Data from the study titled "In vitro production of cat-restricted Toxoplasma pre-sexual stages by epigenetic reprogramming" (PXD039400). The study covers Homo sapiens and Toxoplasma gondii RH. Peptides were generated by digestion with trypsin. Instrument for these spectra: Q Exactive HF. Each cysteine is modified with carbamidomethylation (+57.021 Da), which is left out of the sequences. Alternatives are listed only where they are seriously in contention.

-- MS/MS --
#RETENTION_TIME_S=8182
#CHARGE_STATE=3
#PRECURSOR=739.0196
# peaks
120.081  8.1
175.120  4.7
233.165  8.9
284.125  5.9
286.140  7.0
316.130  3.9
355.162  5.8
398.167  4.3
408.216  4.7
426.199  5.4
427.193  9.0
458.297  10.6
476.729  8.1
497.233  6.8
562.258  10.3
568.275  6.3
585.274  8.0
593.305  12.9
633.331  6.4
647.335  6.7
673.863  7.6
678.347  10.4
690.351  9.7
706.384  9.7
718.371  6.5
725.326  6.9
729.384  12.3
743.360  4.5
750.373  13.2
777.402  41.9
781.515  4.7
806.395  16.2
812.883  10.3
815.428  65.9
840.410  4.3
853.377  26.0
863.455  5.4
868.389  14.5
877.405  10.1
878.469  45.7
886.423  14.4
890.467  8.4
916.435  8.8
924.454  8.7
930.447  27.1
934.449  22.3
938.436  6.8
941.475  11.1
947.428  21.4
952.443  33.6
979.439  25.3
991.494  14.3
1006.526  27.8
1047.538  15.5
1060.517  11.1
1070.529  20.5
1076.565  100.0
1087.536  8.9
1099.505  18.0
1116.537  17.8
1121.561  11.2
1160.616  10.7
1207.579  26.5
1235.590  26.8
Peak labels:
647.335  y6
718.371  y7 +A
815.428  y8 +P
408.216  y8++
930.447  y9 +D
1116.537  y10 +W
562.258  b5
725.326  b6 +Y
853.377  b7 +Q
427.193  b7++
952.443  b8 +V
476.729  b8++
1099.505  b9 +F
934.449  b8-H2O
924.454  a8
284.125  int. DPA
286.140  int. DVA
398.167  int. DPAN
497.233  int. PANDV
568.275  int. PANDVA
120.081  F immonium
Peptide: MHHGVYQVFWDPANDVATK, probability 99%
Mods: none
Molecular formula: C101H143N27O28S
Calculated monoisotopic mass: 2214.0317 Da
Precursor mass error: +2.4 ppm
Bond coverage: 9 of 18
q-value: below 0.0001
Protein match: AMP deaminase (BN1205_062920, V4ZET5)
Measured neutral mass: 2214.037 Da
Order not shown by the fragments: M1-V5, N14-K19
Probable co-eluting peptide: LENDGATALAEAFR, 2+, precursor 739.37. Ions: y1 175.120, y5 593.305, y6 706.384, y8 878.469, y10 1006.526, y11 1121.561